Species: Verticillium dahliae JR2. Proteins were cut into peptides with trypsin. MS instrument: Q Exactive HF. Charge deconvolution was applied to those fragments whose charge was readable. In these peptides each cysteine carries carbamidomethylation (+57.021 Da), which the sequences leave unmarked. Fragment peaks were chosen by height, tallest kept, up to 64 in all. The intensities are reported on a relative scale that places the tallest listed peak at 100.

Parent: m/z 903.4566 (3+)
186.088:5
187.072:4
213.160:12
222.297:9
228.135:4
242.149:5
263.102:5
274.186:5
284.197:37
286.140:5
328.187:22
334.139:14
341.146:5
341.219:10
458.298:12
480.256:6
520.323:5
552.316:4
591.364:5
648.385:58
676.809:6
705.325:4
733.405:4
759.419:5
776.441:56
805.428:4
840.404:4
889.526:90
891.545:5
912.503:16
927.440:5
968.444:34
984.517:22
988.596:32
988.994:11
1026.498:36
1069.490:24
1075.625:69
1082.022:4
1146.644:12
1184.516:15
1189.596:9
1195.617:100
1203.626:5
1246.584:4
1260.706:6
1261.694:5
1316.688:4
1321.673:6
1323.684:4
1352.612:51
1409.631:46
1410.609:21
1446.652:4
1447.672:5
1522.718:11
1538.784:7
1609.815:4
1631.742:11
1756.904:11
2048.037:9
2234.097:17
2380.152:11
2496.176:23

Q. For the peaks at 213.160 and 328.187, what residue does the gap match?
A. The spacing comes out at 115.027. That corresponds to aspartate (D), residue mass 115.027.

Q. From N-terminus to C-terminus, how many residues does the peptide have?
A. Residue count: 24.

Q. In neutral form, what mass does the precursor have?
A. 2707.348 Da, the result of (m/z minus 1.00728) times 3.

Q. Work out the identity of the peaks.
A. y6 759.419; y8 984.517; y10 1195.617; y13 1538.784; y14 1609.815; y14++ 805.428; y15 1756.904; y17++ 988.994; y18 2048.037; y19++ 1082.022; y20 2234.097; y22 2496.176; b2 213.160; b3 328.187; int GEV 286.140; int DFA 334.139

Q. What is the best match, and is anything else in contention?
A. {"LVDFADAGYFATNKPNPQGEVWIR": "very strong"}

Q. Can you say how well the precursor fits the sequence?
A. Taking 903.4538 as the calculated m/z, the error equals +3.1 ppm.

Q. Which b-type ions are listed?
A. b2 and b3.

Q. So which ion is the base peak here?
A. The identity of the m/z 1195.617 peak is y10: the last 10 residues (PNPQGEVWIR), charge 1+.